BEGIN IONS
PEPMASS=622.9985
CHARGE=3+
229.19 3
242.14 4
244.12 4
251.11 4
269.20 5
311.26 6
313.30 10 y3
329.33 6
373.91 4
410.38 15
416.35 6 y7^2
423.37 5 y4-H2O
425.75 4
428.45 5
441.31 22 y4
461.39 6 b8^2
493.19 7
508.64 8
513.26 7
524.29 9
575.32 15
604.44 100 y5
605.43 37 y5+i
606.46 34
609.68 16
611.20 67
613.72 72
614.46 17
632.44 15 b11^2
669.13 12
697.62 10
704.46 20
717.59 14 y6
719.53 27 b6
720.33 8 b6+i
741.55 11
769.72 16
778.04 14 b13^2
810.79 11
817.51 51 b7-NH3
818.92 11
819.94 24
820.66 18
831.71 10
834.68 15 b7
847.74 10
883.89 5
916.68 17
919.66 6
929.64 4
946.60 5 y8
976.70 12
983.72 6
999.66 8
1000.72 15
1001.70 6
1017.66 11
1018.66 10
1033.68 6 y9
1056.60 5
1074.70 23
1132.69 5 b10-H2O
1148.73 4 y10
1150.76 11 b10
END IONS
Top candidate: K[Label:13C(6)15N(2)]INELLDSDNLYQSAK[Label:13C(6)15N(2)] (near certain)
Molecular formula: C68[13C]12H131N17[15N]4O29; Monoisotopic mass: 1865.9706 Da; Share of listed intensity explained: 38%; Observed mass: 1865.974 Da; Residues whose order the peaks leave open: K1-L6, S14-K16

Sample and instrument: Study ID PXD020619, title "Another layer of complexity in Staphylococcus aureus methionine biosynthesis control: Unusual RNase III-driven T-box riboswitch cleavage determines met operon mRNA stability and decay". Source organism: Staphylococcus aureus subsp. aureus str. Newman. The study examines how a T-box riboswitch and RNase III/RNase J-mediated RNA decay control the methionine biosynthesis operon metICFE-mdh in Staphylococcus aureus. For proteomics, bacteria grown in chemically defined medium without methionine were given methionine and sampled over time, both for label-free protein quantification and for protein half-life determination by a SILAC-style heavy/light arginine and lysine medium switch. Recorded for this sample: strain: Newman; material: cells; medium: chemically defined medium without methionine; treatment: methionine addition after methionine deprivation; dose: 10 mM methionine. The digest was prepared with trypsin. Fragment m/z values are accurate only to about 0.5.